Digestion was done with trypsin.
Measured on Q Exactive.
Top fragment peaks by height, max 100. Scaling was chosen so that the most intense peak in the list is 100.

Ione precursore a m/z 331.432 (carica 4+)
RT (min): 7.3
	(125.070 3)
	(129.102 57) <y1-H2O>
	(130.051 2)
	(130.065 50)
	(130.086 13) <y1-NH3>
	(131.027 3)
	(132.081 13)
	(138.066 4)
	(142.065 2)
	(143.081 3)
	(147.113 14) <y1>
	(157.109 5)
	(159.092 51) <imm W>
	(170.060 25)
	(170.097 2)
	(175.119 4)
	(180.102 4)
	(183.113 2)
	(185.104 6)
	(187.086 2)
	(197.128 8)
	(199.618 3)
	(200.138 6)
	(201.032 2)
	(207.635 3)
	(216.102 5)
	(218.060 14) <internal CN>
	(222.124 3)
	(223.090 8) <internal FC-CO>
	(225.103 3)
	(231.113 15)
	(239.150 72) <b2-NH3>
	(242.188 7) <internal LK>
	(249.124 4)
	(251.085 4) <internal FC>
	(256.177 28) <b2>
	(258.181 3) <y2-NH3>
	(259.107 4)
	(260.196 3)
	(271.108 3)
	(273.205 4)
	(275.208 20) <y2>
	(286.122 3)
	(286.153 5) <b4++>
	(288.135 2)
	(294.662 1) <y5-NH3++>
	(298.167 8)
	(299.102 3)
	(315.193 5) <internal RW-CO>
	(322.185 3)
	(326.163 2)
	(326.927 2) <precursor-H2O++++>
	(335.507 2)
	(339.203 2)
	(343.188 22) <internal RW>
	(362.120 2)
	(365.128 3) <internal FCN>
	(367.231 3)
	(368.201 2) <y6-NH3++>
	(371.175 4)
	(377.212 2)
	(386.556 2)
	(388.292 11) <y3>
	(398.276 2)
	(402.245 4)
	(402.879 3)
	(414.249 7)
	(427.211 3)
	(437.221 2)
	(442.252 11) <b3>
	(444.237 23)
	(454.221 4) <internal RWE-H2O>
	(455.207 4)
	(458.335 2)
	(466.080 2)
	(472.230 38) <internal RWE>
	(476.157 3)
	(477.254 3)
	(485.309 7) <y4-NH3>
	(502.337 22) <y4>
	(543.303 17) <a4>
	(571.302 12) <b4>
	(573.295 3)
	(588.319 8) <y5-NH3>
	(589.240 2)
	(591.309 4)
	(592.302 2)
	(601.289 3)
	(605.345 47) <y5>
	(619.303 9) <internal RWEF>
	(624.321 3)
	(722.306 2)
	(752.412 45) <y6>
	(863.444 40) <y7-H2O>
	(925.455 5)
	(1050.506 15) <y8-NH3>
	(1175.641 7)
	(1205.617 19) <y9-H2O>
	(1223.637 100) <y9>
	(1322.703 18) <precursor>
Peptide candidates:
1) VRWEFCNLKK, very strong, 99%
Elemental formula: C61H95N17O14S; Monoisotopic mass: 1321.6965 Da; Backbone bonds with an ion: 9 of 9; Observed mass: 1321.699 Da; Stretches of unproven order: none